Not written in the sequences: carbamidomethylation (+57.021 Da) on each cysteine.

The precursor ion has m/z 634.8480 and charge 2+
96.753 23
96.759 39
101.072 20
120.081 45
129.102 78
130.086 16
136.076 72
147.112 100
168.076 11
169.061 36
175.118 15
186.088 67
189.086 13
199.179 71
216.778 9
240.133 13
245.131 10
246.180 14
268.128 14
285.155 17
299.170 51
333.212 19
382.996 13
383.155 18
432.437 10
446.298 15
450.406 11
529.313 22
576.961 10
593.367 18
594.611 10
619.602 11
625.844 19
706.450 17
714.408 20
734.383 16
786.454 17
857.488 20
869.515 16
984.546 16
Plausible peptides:
1. QGVDYLFLSVK, probability 99%
Formula: C60H93N13O17 | Calculated monoisotopic mass: 1267.6812 Da | Precursor mass error: +0.2 ppm | Explained intensity: 61% | Cleavages seen: 9 of 10 | From protein: Uncharacterized protein (TRIADDRAFT_24598, B3RUE9) | Protein positions: 149-159 | Precursor neutral mass: 1267.681 Da
Annotated peaks: y1 +K 147.112, y2 +V 246.180, y3 +S 333.212, y4 +L 446.298, y5 +F 593.367, y6 +L 706.450, y7 +Y 869.515, y8 +D 984.546, b2 +QG 186.088, b3 +V 285.155, y1-18 129.102, y1-17 130.086, b2-18 168.076, b2-17 169.061, b3-17 268.128, b4-17 383.155, a1 101.072, precursor-18(2+) 625.844, imm F 120.081, imm Y 136.076

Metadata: The analysed material came from Trichoplax sp. H2. Sample conditions: material: whole animals. The digest was prepared with trypsin. Fragmentation: HCD; instrument: Q Exactive.